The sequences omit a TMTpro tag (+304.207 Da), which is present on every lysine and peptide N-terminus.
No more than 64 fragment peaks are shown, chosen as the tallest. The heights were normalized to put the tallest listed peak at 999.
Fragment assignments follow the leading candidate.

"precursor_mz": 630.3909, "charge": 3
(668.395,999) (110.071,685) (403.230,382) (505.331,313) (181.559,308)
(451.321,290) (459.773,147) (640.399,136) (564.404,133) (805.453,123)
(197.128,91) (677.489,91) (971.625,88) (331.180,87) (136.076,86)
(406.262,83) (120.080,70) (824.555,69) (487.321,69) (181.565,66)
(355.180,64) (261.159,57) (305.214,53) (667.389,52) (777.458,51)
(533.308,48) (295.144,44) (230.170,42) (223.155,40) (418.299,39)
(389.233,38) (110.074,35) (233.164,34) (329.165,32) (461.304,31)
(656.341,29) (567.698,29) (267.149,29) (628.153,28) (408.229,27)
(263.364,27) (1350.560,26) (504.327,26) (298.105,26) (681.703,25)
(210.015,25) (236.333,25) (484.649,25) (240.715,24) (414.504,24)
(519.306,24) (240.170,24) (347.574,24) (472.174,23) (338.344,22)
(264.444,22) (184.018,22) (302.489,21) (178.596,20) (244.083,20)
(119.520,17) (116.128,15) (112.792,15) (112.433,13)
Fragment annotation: 451.321 is y1 +K, 564.404 is y2 +I, 677.489 is y3 +L, 824.555 is y4 +F, 971.625 is y5 +F, 406.262 is b1 +T, 505.331 is b2 +V, 668.395 is b3 +Y, 805.453 is b4 +H, 403.230 is b4(2+), 459.773 is b5(2+) +I, 533.308 is b6(2+) +F, 487.321 is b2-H2O, 640.399 is a3, 777.458 is a4, 233.164 is IF-CO internal, 261.159 is IF internal, 267.149 is FF-CO internal, 295.144 is FF internal, 408.229 is IFF internal, 110.071 is imm. H, 120.080 is imm. F, 136.076 is imm. Y, 305.214 is cleaved tag
Putative peptide: TVYHIFFLIK
Reliability: high, 99%
Other candidates: n/a
Mods: only the fixed ones; Molecular formula: C82[13C]14H147N15[15N]4O19; Calculated mass: 1888.1472 Da; Share of listed intensity explained: 73%; Backbone bonds with an ion: 9 of 9; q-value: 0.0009; Protein match: Zinc finger protein 292 (ZNF292, O60281); Position in protein: 326-335; Organism: Homo sapiens; Order not fixed by the main ion series: none

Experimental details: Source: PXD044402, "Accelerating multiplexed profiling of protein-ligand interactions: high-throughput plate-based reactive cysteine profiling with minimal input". The sample material stems from Homo sapiens. Sample conditions: strain: HEK293T; material: cell lysate; extract: DBIA-labelled cysteine peptides, streptavidin enrichment. Digestion of the proteins employed trypsin. The mass spectrometer used was Orbitrap Eclipse, with HCD as the fragmentation method.